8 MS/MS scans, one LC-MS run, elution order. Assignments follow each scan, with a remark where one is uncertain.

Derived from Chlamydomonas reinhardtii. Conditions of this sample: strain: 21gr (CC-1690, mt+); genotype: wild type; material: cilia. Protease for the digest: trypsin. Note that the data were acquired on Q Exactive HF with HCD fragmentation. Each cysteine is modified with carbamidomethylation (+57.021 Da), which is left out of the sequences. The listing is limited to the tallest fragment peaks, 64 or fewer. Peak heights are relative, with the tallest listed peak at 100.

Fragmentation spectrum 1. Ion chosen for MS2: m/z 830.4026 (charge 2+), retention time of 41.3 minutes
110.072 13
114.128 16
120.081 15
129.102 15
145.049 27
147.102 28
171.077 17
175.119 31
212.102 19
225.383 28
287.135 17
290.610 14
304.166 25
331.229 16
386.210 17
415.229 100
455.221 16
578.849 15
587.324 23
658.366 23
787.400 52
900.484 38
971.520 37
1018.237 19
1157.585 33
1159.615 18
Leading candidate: TSAGGEGEAIEAGGAVAGR (0.90)
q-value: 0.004 | Species: Chlamydomonas reinhardtii
Peaks accounted for:
110.072 13 none
114.128 16 none
120.081 15 none
129.102 15 none
145.049 27 none
147.102 28 none
171.077 17 b2-H2O
175.119 31 y1
212.102 19 none
225.383 28 none
287.135 17 none
290.610 14 none
304.166 25 none
331.229 16 none
386.210 17 none
415.229 100 none
455.221 16 none
578.849 15 none
587.324 23 y7
658.366 23 y8
787.400 52 y9
900.484 38 y10
971.520 37 y11
1018.237 19 none
1157.585 33 y13
1159.615 18 none

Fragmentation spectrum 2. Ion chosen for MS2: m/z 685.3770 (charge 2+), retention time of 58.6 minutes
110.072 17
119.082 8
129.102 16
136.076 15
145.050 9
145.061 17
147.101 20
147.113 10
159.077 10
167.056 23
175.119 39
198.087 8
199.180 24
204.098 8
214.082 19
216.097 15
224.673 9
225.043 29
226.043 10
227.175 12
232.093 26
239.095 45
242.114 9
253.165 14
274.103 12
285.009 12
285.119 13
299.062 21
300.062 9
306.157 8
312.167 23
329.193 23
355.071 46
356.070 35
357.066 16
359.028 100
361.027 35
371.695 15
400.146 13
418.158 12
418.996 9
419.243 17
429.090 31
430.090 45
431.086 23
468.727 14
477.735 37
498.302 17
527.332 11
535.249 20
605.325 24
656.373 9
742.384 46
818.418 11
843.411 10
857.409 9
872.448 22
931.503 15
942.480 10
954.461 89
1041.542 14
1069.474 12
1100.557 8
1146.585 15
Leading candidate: LRLDSEEVVPGR (0.99)
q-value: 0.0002 | Species: Chlamydomonas reinhardtii
Peaks accounted for:
110.072 17 none
119.082 8 none
129.102 16 none
136.076 15 none
145.050 9 none
145.061 17 none
147.101 20 none
147.113 10 none
159.077 10 none
167.056 23 none
175.119 39 y1
198.087 8 none
199.180 24 none
204.098 8 none
214.082 19 none
216.097 15 none
224.673 9 none
225.043 29 none
226.043 10 none
227.175 12 none
232.093 26 none
239.095 45 none
242.114 9 none
253.165 14 b2-NH3
274.103 12 none
285.009 12 none
285.119 13 none
299.062 21 none
300.062 9 none
306.157 8 none
312.167 23 y3-NH3
329.193 23 y3
355.071 46 none
356.070 35 none
357.066 16 none
359.028 100 none
361.027 35 none
371.695 15 none
400.146 13 none
418.158 12 none
418.996 9 none
419.243 17 none
429.090 31 none
430.090 45 none
431.086 23 none
468.727 14 none
477.735 37 none
498.302 17 b4
527.332 11 y5
535.249 20 none
605.325 24 none
656.373 9 y6
742.384 46 none
818.418 11 none
843.411 10 b7
857.409 9 none
872.448 22 y8
931.503 15 none
942.480 10 b8
954.461 89 none
1041.542 14 none
1069.474 12 none
1100.557 8 y10
1146.585 15 none
Likely also present: SGSADPDHWIMR, 2+, precursor 686.31. Ions: b2 145.061, b3 232.093, y2 306.157, b5 418.158, y3 419.243, y4 605.325, y5 742.384, y6 857.409, y7 954.461

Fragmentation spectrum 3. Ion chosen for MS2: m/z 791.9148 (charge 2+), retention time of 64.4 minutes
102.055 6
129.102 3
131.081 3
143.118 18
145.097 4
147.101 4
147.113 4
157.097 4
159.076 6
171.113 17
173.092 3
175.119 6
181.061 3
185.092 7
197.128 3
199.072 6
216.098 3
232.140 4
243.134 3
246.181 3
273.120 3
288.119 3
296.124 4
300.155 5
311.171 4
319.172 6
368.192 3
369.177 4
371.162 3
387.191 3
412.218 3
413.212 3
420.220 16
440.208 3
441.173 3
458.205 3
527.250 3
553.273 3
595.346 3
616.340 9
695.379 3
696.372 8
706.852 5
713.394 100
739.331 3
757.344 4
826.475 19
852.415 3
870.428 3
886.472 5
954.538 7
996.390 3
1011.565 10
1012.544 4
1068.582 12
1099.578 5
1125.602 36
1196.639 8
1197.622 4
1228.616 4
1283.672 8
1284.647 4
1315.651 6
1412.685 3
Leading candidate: GLESAGGGQLPPVTSGR (0.99)
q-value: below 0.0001 | Species: Chlamydomonas reinhardtii
Peaks accounted for:
102.055 6 imm(E)
129.102 3 none
131.081 3 internal SA-CO
143.118 18 a2
145.097 4 none
147.101 4 none
147.113 4 none
157.097 4 none
159.076 6 internal SA
171.113 17 b2
173.092 3 none
175.119 6 y1
181.061 3 none
185.092 7 none
197.128 3 internal PV
199.072 6 none
216.098 3 internal SAG
232.140 4 y2
243.134 3 internal LE
246.181 3 none
273.120 3 internal SAGG
288.119 3 internal ESA
296.124 4 none
300.155 5 b3
311.171 4 none
319.172 6 y3
368.192 3 none
369.177 4 b4-H2O
371.162 3 none
387.191 3 b4
412.218 3 none
413.212 3 none
420.220 16 y4
440.208 3 none
441.173 3 none
458.205 3 none
527.250 3 none
553.273 3 none
595.346 3 none
616.340 9 y6
695.379 3 y7-H2O
696.372 8 y7-NH3
706.852 5 y15^2
713.394 100 y7
739.331 3 b9-H2O
757.344 4 b9
826.475 19 y8
852.415 3 b10-H2O
870.428 3 b10
886.472 5 none
954.538 7 y9
996.390 3 none
1011.565 10 y10
1012.544 4 none
1068.582 12 y11
1099.578 5 none
1125.602 36 y12
1196.639 8 y13
1197.622 4 none
1228.616 4 none
1283.672 8 y14
1284.647 4 none
1315.651 6 none
1412.685 3 none

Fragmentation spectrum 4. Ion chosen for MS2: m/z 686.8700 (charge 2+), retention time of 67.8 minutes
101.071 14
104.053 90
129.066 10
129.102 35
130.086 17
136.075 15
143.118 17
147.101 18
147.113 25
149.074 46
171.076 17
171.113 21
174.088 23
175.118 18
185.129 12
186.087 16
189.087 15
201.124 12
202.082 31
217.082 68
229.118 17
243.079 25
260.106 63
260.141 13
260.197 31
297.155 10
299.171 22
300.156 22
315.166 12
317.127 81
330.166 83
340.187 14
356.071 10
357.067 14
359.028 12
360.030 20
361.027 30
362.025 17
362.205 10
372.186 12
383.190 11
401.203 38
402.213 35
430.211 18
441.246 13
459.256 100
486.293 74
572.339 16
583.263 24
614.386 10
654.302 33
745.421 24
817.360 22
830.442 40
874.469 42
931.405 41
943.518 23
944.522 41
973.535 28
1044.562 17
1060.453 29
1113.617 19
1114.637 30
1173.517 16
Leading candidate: MQGIIGSNLPSQK (0.99)
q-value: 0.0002 | Species: Chlamydomonas reinhardtii
Peaks accounted for:
101.071 14 imm(Q)
104.053 90 imm(M)
129.066 10 none
129.102 35 y1-H2O
130.086 17 y1-NH3
136.075 15 none
143.118 17 none
147.101 18 none
147.113 25 y1
149.074 46 none
171.076 17 none
171.113 21 none
174.088 23 none
175.118 18 none
185.129 12 none
186.087 16 none
189.087 15 none
201.124 12 none
202.082 31 none
217.082 68 none
229.118 17 none
243.079 25 b2-NH3
260.106 63 b2
260.141 13 none
260.197 31 none
297.155 10 internal SNL-H2O
299.171 22 internal QGI
300.156 22 none
315.166 12 internal SNL
317.127 81 b3
330.166 83 none
340.187 14 none
356.071 10 none
357.067 14 none
359.028 12 none
360.030 20 none
361.027 30 none
362.025 17 none
362.205 10 y3
372.186 12 internal IGSN
383.190 11 none
401.203 38 none
402.213 35 a4
430.211 18 b4
441.246 13 y4-H2O
459.256 100 y4
486.293 74 none
572.339 16 y5
583.263 24 none
614.386 10 none
654.302 33 none
745.421 24 none
817.360 22 none
830.442 40 y8
874.469 42 none
931.405 41 none
943.518 23 y9
944.522 41 none
973.535 28 none
1044.562 17 none
1060.453 29 none
1113.617 19 y11
1114.637 30 none
1173.517 16 none
Likely also present: TDLAVEMKPEIK, 2+, precursor 687.37. Ions: b2 217.082, y2 260.197, b3 330.166, b4 401.203, y4 486.293, y5 614.386, y7 874.469, y8 973.535

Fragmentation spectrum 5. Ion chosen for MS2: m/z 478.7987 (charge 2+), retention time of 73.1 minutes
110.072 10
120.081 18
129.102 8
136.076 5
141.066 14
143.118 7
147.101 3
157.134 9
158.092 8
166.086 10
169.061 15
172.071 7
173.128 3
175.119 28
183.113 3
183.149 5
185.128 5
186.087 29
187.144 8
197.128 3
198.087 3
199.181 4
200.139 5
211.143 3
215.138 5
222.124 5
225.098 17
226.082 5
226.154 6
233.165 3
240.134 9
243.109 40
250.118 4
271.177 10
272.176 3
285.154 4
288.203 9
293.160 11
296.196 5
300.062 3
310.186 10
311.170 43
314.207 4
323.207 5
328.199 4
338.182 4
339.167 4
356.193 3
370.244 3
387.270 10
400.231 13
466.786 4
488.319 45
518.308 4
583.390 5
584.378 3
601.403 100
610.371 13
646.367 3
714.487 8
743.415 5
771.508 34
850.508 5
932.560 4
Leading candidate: ANGIITVLR (0.99)
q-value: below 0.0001 | Species: Chlamydomonas reinhardtii
Peaks accounted for:
110.072 10 none
120.081 18 none
129.102 8 none
136.076 5 none
141.066 14 none
143.118 7 none
147.101 3 none
157.134 9 none
158.092 8 a2
166.086 10 none
169.061 15 b2-NH3
172.071 7 internal NG
173.128 3 none
175.119 28 y1
183.113 3 none
183.149 5 none
185.128 5 none
186.087 29 b2
187.144 8 internal IT-CO
197.128 3 internal IT-H2O
198.087 3 none
199.181 4 none
200.139 5 none
211.143 3 none
215.138 5 internal IT
222.124 5 none
225.098 17 b3-H2O
226.082 5 b3-NH3
226.154 6 none
233.165 3 none
240.134 9 none
243.109 40 b3
250.118 4 none
271.177 10 y2-NH3
272.176 3 none
285.154 4 internal NGI
288.203 9 y2
293.160 11 none
296.196 5 internal ITV-H2O
300.062 3 none
310.186 10 none
311.170 43 none
314.207 4 internal ITV
323.207 5 none
328.199 4 a4
338.182 4 b4-H2O
339.167 4 b4-NH3
356.193 3 b4
370.244 3 y3-NH3
387.270 10 y3
400.231 13 none
466.786 4 none
488.319 45 y4
518.308 4 none
583.390 5 y5-H2O
584.378 3 y5-NH3
601.403 100 y5
610.371 13 none
646.367 3 none
714.487 8 y6
743.415 5 none
771.508 34 y7
850.508 5 none
932.560 4 none

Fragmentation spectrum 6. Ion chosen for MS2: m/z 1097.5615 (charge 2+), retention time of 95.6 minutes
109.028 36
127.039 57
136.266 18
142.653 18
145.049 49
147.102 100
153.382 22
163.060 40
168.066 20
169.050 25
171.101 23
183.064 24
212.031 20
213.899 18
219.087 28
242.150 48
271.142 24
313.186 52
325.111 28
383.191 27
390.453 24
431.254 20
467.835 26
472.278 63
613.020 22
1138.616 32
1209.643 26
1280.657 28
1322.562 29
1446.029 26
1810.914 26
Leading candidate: LQAAQDDATAAAAGLTAAHEAVK (0.60) or anything else (0.40)
Peaks accounted for:
109.028 36 none
127.039 57 none
136.266 18 none
142.653 18 none
145.049 49 none
147.102 100 none
153.382 22 none
163.060 40 none
168.066 20 none
169.050 25 none
171.101 23 none
183.064 24 none
212.031 20 none
213.899 18 none
219.087 28 none
242.150 48 b2
271.142 24 none
313.186 52 b3
325.111 28 none
383.191 27 none
390.453 24 none
431.254 20 none
467.835 26 none
472.278 63 none
613.020 22 none
1138.616 32 y12
1209.643 26 y13
1280.657 28 none
1322.562 29 none
1446.029 26 none
1810.914 26 y19

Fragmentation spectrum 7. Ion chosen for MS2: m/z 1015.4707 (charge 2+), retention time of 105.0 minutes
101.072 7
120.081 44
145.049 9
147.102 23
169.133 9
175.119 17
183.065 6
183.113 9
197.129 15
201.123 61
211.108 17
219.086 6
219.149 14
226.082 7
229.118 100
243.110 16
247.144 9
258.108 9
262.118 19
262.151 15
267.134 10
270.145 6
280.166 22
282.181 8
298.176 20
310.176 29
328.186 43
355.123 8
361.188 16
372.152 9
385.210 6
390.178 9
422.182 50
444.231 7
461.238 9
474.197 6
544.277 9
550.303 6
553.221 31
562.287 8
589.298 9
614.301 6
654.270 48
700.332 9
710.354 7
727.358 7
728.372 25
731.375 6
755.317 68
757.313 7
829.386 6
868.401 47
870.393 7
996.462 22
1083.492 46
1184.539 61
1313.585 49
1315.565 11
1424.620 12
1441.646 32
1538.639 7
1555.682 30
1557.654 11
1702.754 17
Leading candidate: EVVFNQETSQLTTMCSR (0.99)
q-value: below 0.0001 | Species: Chlamydomonas reinhardtii
Peaks accounted for:
101.072 7 imm(Q)
120.081 44 imm(F)
145.049 9 none
147.102 23 none
169.133 9 none
175.119 17 y1
183.065 6 none
183.113 9 none
197.129 15 none
201.123 61 a2
211.108 17 b2-H2O
219.086 6 none
219.149 14 internal VF-CO
226.082 7 none
229.118 100 b2
243.110 16 internal NQ
247.144 9 internal VF
258.108 9 internal QE
262.118 19 internal FN
262.151 15 y2
267.134 10 none
270.145 6 none
280.166 22 none
282.181 8 none
298.176 20 none
310.176 29 b3-H2O
328.186 43 b3
355.123 8 none
361.188 16 internal VFN
372.152 9 internal NQE
385.210 6 none
390.178 9 internal FNQ
422.182 50 y3
444.231 7 none
461.238 9 none
474.197 6 none
544.277 9 none
550.303 6 none
553.221 31 y4
562.287 8 none
589.298 9 b5
614.301 6 none
654.270 48 y5
700.332 9 b6-NH3
710.354 7 none
727.358 7 none
728.372 25 none
731.375 6 none
755.317 68 y6
757.313 7 none
829.386 6 none
868.401 47 y7
870.393 7 none
996.462 22 y8
1083.492 46 y9
1184.539 61 y10
1313.585 49 y11
1315.565 11 none
1424.620 12 y12-NH3
1441.646 32 y12
1538.639 7 none
1555.682 30 y13
1557.654 11 none
1702.754 17 y14

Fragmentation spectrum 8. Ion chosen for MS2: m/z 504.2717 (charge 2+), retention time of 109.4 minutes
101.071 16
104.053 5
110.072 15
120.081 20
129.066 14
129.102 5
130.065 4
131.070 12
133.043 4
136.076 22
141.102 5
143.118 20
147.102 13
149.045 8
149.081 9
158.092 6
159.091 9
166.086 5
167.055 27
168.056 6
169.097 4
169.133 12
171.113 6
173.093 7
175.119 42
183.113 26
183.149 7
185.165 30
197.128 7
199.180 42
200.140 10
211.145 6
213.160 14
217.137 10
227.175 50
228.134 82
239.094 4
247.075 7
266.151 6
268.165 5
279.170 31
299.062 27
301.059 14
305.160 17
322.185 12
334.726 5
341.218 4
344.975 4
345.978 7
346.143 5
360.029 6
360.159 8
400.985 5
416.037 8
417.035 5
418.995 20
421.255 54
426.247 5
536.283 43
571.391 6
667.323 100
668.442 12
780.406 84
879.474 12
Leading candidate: GAVLMDVFR (0.99)
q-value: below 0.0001 | Species: Chlamydomonas reinhardtii
Peaks accounted for:
101.071 16 a2
104.053 5 imm(M)
110.072 15 none
120.081 20 imm(F)
129.066 14 b2
129.102 5 none
130.065 4 none
131.070 12 none
133.043 4 none
136.076 22 none
141.102 5 none
143.118 20 internal AV-CO
147.102 13 none
149.045 8 none
149.081 9 none
158.092 6 y1-NH3
159.091 9 none
166.086 5 none
167.055 27 none
168.056 6 none
169.097 4 none
169.133 12 none
171.113 6 internal AV
173.093 7 none
175.119 42 y1
183.113 26 none
183.149 7 none
185.165 30 internal VL-CO
197.128 7 none
199.180 42 none
200.140 10 a3
211.145 6 none
213.160 14 internal VL
217.137 10 none
227.175 50 none
228.134 82 b3
239.094 4 none
247.075 7 internal MD
266.151 6 none
268.165 5 none
279.170 31 none
299.062 27 none
301.059 14 none
305.160 17 y2-NH3
322.185 12 y2
334.726 5 none
341.218 4 b4
344.975 4 none
345.978 7 none
346.143 5 internal MDV
360.029 6 none
360.159 8 internal LMD
400.985 5 none
416.037 8 none
417.035 5 none
418.995 20 none
421.255 54 y3
426.247 5 none
536.283 43 y4
571.391 6 none
667.323 100 y5
668.442 12 none
780.406 84 y6
879.474 12 y7